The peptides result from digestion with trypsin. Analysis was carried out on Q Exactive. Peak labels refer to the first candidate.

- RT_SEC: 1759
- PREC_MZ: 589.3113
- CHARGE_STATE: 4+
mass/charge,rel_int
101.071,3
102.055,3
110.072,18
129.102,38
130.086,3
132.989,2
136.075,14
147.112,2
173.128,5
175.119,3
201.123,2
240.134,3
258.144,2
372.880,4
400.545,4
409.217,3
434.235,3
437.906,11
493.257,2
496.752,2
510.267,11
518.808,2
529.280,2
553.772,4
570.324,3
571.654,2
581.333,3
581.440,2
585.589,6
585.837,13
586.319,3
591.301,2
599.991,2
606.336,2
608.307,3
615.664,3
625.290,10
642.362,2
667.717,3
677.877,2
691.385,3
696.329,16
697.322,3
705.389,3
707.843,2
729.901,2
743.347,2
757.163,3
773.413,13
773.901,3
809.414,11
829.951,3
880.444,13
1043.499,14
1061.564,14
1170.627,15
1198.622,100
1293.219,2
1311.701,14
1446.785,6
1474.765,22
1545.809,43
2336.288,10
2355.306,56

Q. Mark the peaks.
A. 175.119 y1 | 409.217 y3 | 510.267 y4 | 625.290 y5 | 696.329 y6 | 809.414 y7 | 880.444 y8 | 1043.499 y9 | 434.235 b7^2 | 1061.564 b9 | 1198.622 b10 | 1311.701 b11 | 437.906 b11^3 | 1474.765 b12 | 1545.809 b13 | 773.413 b13^2 | 829.951 b14^2 | 615.664 b16^3 | 591.301 b10-NH3^2 | 1170.627 a10 | 102.055 imm E | 110.072 imm H | 136.075 imm Y

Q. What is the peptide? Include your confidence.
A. GKKRHEMPPHIYAIADTAYR (almost certain)